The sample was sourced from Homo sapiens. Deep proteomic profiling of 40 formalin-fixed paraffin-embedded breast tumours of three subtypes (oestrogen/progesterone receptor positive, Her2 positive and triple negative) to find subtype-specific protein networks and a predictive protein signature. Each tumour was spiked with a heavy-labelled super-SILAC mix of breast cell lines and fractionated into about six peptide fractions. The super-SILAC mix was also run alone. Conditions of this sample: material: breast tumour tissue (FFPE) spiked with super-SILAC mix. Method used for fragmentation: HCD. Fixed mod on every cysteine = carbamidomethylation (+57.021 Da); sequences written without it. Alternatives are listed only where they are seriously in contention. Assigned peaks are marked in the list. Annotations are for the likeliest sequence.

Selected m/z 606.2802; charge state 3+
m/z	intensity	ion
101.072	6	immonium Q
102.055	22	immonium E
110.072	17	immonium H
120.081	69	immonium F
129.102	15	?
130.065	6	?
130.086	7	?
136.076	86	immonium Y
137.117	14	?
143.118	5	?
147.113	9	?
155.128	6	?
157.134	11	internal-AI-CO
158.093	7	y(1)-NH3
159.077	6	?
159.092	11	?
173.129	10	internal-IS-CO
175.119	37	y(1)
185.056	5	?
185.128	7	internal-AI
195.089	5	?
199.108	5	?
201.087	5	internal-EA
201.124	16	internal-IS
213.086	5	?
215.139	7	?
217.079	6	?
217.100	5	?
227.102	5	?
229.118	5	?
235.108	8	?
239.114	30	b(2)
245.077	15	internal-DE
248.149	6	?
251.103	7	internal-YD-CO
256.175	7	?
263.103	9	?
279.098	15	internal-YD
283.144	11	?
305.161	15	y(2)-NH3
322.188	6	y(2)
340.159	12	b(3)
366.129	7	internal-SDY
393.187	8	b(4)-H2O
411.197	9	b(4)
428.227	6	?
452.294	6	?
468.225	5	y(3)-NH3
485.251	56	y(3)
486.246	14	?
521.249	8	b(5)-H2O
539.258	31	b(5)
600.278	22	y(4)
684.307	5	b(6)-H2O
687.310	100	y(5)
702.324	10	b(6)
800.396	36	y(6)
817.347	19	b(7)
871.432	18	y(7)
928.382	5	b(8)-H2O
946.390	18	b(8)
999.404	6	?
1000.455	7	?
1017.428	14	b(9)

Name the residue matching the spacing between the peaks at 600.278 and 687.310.
For a gap of 87.032, the match is serine (S), with residue mass 87.032.

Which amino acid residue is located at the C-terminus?
Arginine, R.

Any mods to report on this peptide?
No.

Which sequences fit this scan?
THTAQYDEAISDYFR, almost certain, 99%

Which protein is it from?
Bifunctional purine biosynthesis protein ATIC (ATIC, P31939), residues 180 to 194.

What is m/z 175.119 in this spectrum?
m/z 175.119 is due to y(1), that is, the last residue (R), charge 1+.

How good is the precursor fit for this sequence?
The error is +6.8 ppm relative to the theoretical m/z of 606.2761.